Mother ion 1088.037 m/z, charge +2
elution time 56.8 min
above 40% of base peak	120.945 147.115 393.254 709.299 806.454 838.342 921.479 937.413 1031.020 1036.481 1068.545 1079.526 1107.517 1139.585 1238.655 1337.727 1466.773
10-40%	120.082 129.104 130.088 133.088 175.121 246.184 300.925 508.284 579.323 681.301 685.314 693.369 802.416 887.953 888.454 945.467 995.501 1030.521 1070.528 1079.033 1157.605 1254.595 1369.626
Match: N(deam)AVDNGHEVVAFDLNADFVK, probability 0.98
Monoisotopic mass: 2174.0280 Da
Share of listed intensity explained: 87%
Bonds covered: 17 of 19
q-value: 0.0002
Source protein: Decarboxylating 6-phosphogluconate dehydrogenase (gnd, A0AB35G114)
Location: 18-37
Species: Leuconostoc gelidum
Precursor neutral mass: 2174.059 Da
Matched peaks: parent-NH3++ 1079.526 | y10 1139.585 | b9 937.413 | b10 1036.481 | b8 838.342 | y11 1238.655 | y3 393.254 | y7 806.454 | y12 1337.727 | y9 1068.545 | b7 709.299 | y1 147.115 | y19++ isotope 1031.020 | y13 1466.773 | b11 1107.517 | y8 921.479 | y4 508.284 | y2 246.184 | y16++ isotope 888.454 | parent-H2O++ 1079.033 | b12 1254.595 | y17++ 945.467 | b13 1369.626 | y1-H2O 129.104 | y16++ 887.953 | imm F 120.082 | y5 579.323 | y19++ 1030.521 | y6 693.369 | b13++ 685.314 | y14++ 802.416 | y1-NH3 130.088 | a7 681.301

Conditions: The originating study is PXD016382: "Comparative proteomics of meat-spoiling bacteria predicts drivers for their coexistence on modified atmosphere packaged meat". Experimental condition: material: bacterial cells; medium: meat simulation medium; time: exponential growth phase. Proteins were digested with trypsin. The fragmentation method was HCD, and the measurements were made on Q Exactive HF-X.